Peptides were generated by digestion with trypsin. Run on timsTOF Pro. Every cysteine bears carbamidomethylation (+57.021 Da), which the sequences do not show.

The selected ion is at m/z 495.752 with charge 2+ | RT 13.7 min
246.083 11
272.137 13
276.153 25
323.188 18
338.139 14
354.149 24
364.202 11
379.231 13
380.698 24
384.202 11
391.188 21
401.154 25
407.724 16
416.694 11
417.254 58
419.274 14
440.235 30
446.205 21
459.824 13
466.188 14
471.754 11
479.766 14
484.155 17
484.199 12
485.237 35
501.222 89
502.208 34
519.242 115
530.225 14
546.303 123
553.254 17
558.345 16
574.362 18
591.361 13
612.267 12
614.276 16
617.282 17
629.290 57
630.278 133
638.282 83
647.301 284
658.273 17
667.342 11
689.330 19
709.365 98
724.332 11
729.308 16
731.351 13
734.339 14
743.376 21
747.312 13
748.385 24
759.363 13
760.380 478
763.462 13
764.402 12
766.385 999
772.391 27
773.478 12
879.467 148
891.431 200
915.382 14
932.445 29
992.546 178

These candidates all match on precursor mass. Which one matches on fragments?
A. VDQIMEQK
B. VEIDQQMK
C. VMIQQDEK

C, sequence VMIQQDEK. Matches among the b and y ions: 1 for A, 1 for B and 7 for C.

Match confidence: secure, 99%
Explained peaks: 276.153 y2, 380.698 y6++, 391.188 y3, 485.237 internal IQQD, 501.222 y4-H2O, 502.208 y4-NH3, 519.242 y4, 629.290 y5-H2O, 630.278 y5-NH3, 647.301 y5, 760.380 y6, 891.431 y7